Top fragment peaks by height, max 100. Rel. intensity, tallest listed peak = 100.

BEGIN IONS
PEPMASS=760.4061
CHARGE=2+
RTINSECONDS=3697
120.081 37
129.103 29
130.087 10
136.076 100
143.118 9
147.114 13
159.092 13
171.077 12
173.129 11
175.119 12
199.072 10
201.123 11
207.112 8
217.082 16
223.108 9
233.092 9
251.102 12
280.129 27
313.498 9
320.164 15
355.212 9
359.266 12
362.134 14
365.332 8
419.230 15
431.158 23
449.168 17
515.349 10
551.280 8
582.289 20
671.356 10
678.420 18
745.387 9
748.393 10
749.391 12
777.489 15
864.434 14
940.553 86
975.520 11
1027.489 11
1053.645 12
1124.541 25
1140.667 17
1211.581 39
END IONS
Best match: ESYSIYVYK(fo)VLK
Est. probability: 0.90
Mods: formylation on K9; Chemical formula: C73H110N14O21; Precursor error: +0.4 ppm; Bonds covered: 9 of 11; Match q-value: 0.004; Observed mass: 1518.798 Da
Peak labels:
- Y immonium, 136.076
- y7, 940.553
- y1-H2O, 129.103
- y5, 678.420
- y9, 1140.667
- b4-H2O, 449.168
- b2, 217.082
- y6, 777.489
- internal-VYK(fo), 419.230
- b3-H2O, 362.134
- y1, 147.114
- y8, 1053.645
- internal-SY, 251.102
- y3, 359.266
- internal-SI, 201.123
- internal-SI-CO, 173.129
- y1-NH3, 130.087
- b2-H2O, 199.072
- y4, 515.349
- internal-SY-H2O, 233.092
- internal-SY-CO, 223.108

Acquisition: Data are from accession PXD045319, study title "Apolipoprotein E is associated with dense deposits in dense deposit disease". Sample organism: Homo sapiens. Conditions of this sample: material: laser-microdissected glomeruli (FFPE kidney biopsy). Digestion enzyme: trypsin.